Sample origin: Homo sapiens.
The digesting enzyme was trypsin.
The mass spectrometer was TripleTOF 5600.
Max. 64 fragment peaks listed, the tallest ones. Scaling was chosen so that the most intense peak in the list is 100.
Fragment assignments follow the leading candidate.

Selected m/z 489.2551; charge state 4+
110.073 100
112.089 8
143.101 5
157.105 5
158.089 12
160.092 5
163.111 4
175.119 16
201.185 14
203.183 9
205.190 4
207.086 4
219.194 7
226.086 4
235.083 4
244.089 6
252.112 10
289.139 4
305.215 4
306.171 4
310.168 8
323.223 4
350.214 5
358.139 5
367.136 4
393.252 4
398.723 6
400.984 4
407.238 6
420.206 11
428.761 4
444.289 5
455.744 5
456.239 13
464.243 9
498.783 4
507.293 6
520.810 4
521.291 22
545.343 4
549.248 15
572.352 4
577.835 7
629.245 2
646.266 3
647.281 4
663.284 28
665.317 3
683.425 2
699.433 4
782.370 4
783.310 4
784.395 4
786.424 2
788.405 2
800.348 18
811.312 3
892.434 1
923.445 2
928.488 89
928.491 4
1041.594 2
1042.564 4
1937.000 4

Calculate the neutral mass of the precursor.
Computed: 1952.991 Da. Method: (m/z − 1.00728) × 4.

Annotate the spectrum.
175.119: y1 | 420.206: y3 | 549.248: y4 | 663.284: y5 | 800.348: y6 | 350.214: b3++ | 407.238: b4++ | 928.491: b5 | 310.168: b5+++ | 521.291: b6++ | 577.835: b7++ | 646.266: y5-NH3 | 545.343: b2-NH3 | 398.723: b4-NH3++ | 455.744: b5-H2O++ | 456.239: b5-NH3++ | 358.139: internal-NEN | 367.136: internal-HND | 110.073: H immonium | 305.215: cleaved tag

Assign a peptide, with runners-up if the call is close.
[+304.2054]-RTHNDIIHNENMR - secure, 99%

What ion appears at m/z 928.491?
The peak at m/z 928.491 comes from b5, that is, the first 5 residues (RTHND), charge 1+.

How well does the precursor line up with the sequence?
From the calculated m/z, 489.2549, an error of +0.4 ppm follows.